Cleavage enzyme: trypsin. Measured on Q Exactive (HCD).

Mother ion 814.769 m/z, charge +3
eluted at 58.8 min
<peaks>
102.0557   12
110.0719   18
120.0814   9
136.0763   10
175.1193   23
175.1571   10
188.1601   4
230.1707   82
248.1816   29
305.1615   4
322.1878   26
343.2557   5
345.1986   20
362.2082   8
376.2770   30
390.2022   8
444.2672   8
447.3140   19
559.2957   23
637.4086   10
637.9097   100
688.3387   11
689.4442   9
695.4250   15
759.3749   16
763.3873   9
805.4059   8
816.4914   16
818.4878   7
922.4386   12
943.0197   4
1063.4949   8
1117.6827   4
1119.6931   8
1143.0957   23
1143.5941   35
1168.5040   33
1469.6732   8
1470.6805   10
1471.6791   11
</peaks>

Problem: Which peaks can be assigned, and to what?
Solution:
m/z 102.0557: immonium E
m/z 136.0763: immonium Y
m/z 230.1707: cleaved tag
m/z 345.1986: b1+
m/z 376.2770: y1+
m/z 444.2672: b2+
m/z 447.3140: y2+
m/z 559.2957: b3+
m/z 637.9097: y7++
m/z 688.3387: b4+
m/z 689.4442: y4+
m/z 695.4250: y8++
m/z 759.3749: b5+
m/z 763.3873: b9++
m/z 818.4878: y5+
m/z 922.4386: b6+
m/z 1168.5040: b8+

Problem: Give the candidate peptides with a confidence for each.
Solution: [TMT6plex]-DVDEAYMN[Deamidated]K[TMT6plex]VELEAK[TMT6plex]
Match probability: 0.90
Other candidates: n/a

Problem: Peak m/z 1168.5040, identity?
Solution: For m/z 1168.5040, the assignment is b8+: the first 8 residues (DVDEAYMN), charge 1+.

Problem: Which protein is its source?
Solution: Keratin 8 (krt8, I3JRI8), residues 220 to 234.

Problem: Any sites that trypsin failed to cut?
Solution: 1 (after K9).